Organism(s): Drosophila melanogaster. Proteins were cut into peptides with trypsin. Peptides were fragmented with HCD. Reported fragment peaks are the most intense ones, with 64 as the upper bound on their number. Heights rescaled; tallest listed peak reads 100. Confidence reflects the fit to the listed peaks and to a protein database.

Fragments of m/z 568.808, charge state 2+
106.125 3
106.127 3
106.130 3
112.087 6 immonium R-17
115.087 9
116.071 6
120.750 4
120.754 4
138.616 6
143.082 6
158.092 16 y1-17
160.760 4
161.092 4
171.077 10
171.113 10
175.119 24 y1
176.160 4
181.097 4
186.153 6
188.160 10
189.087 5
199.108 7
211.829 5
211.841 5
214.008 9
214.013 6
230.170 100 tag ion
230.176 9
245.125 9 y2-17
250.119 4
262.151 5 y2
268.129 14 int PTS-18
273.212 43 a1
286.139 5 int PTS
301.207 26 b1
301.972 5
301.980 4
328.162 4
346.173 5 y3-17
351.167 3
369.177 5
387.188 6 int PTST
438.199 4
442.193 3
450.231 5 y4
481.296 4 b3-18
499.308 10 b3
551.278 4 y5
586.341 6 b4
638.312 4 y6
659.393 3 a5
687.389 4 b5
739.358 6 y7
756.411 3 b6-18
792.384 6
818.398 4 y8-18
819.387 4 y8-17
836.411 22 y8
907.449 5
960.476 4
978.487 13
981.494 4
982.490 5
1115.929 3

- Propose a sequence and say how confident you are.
  [+229.1629]-APTSTSTSR - secure

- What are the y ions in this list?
  y1, y2, y4, y5, y6, y7 and y8.

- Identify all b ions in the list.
  b1, b3, b4 and b5.

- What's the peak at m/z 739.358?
  The annotation at m/z 739.358 is y7, which stands for the last 7 residues (TSTSTSR), charge 1+.